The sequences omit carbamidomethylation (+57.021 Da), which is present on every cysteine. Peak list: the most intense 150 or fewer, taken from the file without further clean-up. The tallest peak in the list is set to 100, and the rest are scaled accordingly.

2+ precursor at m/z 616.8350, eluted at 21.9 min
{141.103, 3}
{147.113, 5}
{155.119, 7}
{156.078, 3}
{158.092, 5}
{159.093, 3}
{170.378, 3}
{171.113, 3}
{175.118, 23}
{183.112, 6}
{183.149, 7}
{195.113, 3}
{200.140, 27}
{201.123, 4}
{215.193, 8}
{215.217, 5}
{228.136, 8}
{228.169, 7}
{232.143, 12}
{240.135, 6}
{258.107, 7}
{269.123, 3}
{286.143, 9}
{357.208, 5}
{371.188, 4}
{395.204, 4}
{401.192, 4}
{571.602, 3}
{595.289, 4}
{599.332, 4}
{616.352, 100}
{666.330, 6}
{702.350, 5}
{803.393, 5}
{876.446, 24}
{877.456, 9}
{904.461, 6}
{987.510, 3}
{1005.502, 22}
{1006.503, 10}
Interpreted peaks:
  175.118 y1 +R
  232.143 y2 +G
  395.204 y3 +Y
  595.289 y5 +AE
  666.330 y6 +A
  876.446 y8 +PI
  1005.502 y9 +E
  228.169 b2 +VK
  357.208 b3 +E
  158.092 y1-NH3
  877.456 y8 M+1
  1006.503 y9 M+1
Proposed peptides:
1) VKEPIAAEYGR: high, 99%
Modifications: none | Formula: C55H89N15O17 | Share of listed intensity explained: 34% | Bond coverage: 7 of 10 | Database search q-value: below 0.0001 | Protein: Alanine dehydrogenase (ald, P9WQB1) | Organism: Mycobacterium tuberculosis | Residues whose order the peaks leave open: V1-K2, P4-I5, A7-E8

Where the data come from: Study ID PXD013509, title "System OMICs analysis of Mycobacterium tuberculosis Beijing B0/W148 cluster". Sample from Mycobacterium tuberculosis. Proteogenomic and multi-omics characterisation of Mycobacterium tuberculosis strain RUS_B0, a representative of the Beijing B0/W148 cluster, compared with reference strain H37Rv. Label-free proteomics of cultured cells was combined with genome and RNA-seq data to find expression differences, correct gene start sites and identify new genes; the H37Rv proteome came from a separate dataset. Sample conditions: material: cells; medium: Middlebrook 7H9 with OADC; extract: whole-cell lysate, in-gel trypsin digest. The protein sample was treated with trypsin for digestion. What were the spectra measured on? Q Exactive.